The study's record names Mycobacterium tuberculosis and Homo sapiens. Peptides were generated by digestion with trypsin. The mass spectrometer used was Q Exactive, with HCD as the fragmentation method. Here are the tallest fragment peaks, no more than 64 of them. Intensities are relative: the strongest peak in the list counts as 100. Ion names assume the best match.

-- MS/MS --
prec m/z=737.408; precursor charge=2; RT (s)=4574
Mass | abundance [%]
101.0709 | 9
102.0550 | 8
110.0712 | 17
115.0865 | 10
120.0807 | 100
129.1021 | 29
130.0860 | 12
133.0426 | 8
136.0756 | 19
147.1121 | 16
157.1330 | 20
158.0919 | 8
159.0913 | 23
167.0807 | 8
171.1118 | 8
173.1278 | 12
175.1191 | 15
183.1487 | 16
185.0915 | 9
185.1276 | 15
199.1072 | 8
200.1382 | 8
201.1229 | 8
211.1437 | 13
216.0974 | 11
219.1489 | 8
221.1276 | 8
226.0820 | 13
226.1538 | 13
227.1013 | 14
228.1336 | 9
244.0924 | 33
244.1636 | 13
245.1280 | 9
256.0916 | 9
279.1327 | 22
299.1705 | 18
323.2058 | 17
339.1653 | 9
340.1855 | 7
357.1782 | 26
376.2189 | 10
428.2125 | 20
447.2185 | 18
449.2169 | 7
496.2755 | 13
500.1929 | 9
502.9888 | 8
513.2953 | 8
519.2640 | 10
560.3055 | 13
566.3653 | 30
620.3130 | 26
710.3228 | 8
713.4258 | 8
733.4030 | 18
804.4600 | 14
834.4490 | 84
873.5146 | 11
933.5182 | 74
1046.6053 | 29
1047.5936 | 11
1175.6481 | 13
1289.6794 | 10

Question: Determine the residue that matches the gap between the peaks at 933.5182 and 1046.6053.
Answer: The residue matching the gap of 113.0871 is leucine or isoleucine (L/I), residue mass 113.0841.

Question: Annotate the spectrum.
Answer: y1 +R (175.1191); y4 +C[Carbamidomethyl]LA (519.2640); y5 +T (620.3130); y6 +L (733.4030); y7 +T (834.4490); y8 +V (933.5182); y9 +L (1046.6053); y10 +E (1175.6481); y11 +N (1289.6794); b2 +AL (185.1276); b3 +N (299.1705); b4 +E (428.2125); y1-NH3 (158.0919); a2 (157.1330); LNE-H2O internal (339.1653); LNE internal (357.1782); imm(E) (102.0550); imm(C(cam)) (133.0426)

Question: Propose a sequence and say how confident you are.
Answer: ALNELVTLTC[Carbamidomethyl]LAR
Assignment confidence: high